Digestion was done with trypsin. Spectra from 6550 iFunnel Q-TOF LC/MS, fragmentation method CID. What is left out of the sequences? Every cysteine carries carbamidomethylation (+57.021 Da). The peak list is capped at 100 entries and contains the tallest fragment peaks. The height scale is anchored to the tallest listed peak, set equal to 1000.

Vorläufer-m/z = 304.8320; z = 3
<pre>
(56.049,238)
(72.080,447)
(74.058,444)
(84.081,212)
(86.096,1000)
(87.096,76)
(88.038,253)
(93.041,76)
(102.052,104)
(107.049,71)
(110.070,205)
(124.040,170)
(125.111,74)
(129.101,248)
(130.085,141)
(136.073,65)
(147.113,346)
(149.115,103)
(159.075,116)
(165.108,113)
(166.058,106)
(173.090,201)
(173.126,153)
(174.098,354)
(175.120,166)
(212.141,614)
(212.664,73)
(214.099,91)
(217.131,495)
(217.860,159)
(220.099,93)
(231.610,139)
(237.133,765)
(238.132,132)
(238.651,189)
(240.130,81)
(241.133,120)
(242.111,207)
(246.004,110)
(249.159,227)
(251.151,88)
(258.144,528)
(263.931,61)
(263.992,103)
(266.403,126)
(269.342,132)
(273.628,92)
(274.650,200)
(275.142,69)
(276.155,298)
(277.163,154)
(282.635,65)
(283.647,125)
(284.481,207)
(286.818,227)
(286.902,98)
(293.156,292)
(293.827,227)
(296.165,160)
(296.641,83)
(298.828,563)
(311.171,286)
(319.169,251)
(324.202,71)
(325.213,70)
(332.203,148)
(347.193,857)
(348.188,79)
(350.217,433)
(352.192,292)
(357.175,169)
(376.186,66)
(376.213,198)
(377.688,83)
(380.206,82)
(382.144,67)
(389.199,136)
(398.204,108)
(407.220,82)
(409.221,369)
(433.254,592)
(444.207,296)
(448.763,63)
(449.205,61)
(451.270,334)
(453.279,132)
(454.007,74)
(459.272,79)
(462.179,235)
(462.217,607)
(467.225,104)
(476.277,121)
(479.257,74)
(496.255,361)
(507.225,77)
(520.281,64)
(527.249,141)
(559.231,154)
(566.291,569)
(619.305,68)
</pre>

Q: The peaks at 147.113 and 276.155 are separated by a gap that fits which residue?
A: Delta = 129.042; match: glutamate (E) (residue mass 129.043).

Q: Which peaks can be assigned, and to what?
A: [(147.113, "y1 +K"), (276.155, "y2 +E"), (347.193, "y3 +A"), (174.098, "y3++"), (462.217, "y4 +D"), (231.610, "y4++"), (237.133, "b2 +VH"), (350.217, "b3 +I"), (451.270, "b4 +T"), (566.291, "b5 +D"), (283.647, "b5++"), (319.169, "b6++ +A"), (129.101, "y1-H2O"), (130.085, "y1-NH3"), (258.144, "y2-H2O"), (444.207, "y4-H2O"), (273.628, "y5-NH3++"), (398.204, "y7-H2O++"), (332.203, "b3-H2O"), (433.254, "b4-H2O"), (217.131, "b4-H2O++"), (274.650, "b5-H2O++"), (298.828, "precursor-H2O+++"), (251.151, "HI internal"), (467.225, "HITD internal"), (72.080, "imm V"), (84.081, "imm K-NH3"), (86.096, "imm L/I"), (88.038, "imm D"), (110.070, "imm H")]

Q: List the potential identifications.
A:
  VHITDAEK | almost certain, 98%

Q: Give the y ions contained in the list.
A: y1, y2, y3 and y4.